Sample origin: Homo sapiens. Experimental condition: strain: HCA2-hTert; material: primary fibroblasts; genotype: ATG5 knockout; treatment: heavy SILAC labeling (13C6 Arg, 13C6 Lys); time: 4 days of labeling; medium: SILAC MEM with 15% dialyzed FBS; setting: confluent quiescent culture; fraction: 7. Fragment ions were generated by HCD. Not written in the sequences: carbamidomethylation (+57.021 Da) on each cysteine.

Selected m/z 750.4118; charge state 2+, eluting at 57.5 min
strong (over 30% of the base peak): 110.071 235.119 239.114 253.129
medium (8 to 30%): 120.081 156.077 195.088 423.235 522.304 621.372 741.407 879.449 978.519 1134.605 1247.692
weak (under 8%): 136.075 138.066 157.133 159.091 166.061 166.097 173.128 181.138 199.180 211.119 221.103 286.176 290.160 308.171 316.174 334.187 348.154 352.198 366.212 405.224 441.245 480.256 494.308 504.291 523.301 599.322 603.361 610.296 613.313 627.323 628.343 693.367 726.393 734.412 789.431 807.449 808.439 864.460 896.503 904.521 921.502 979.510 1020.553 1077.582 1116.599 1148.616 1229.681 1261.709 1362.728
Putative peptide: HTIAVVWGGVNIPH, 0.99
PTMs: none
Elemental formula: C70H106N20O17
Calculated mass: 1498.8045 Da
Explained intensity: 79%
Backbone bonds with an ion: 12 of 13
Protein match: Filamin-B (FLNB, O75369)
Protein's organism: Homo sapiens
Measured neutral mass: 1498.809 Da
Order taken from the database: H1-T2
Ions assigned: 110.071 H immonium, 138.066 y1-H2O, 156.077 y1, 159.091 W immonium, 211.119 a2, 221.103 b2-H2O, 235.119 y2-H2O, 239.114 b2, 253.129 y2, 286.176 internal-TIA, 334.187 b3-H2O, 352.198 b3, 366.212 y3, 405.224 b4-H2O, 423.235 b4, 480.256 y4, 494.308 a5, 504.291 b5-H2O, 522.304 b5, 603.361 b6-H2O, 621.372 b6, 693.367 y7, 741.407 precursor-H2O^2+, 789.431 b7-H2O, 807.449 b7, 864.460 b8, 879.449 y8, 921.502 b9, 978.519 y9, 1020.553 b10, 1077.582 y10, 1116.599 b11-H2O, 1134.605 b11, 1148.616 y11, 1229.681 b12-H2O, 1247.692 b12, 1261.709 y12